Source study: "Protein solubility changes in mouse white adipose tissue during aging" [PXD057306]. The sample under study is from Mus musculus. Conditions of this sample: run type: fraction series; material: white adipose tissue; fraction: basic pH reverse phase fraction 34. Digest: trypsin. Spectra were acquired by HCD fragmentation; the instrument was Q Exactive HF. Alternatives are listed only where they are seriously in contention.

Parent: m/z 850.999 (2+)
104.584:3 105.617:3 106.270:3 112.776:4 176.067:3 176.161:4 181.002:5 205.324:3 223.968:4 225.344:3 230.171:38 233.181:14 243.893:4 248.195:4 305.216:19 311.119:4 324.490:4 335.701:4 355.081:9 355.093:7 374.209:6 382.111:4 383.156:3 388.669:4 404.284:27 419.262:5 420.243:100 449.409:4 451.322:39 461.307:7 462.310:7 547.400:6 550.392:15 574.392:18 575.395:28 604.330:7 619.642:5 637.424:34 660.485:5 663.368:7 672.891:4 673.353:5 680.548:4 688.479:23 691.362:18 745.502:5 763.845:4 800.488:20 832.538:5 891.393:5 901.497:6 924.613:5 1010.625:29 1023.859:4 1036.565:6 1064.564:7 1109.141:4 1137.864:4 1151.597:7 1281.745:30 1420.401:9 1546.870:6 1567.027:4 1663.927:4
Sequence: [+304.2071]-DPSSPLYSVK[+304.2071]
Match confidence: 99%
Modified residues: a TMTpro tag on the N-terminus and a TMTpro tag on K10; Molecular formula: C65[13C]14H127N13[15N]4O23; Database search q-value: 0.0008; Observed mass: 1699.983 Da
Identified fragments: 305.216: tag ion; 374.209: int. PLY; 420.243: b1; 451.322: y1; 550.392: y2; 604.330: b3; 637.424: y3; 663.368: a4; 673.353: b4-H2O; 691.362: b4; 800.488: y4; 901.497: b6; 1010.625: y6; 1036.565: a7; 1064.564: b7; 1151.597: b8; 1281.745: y9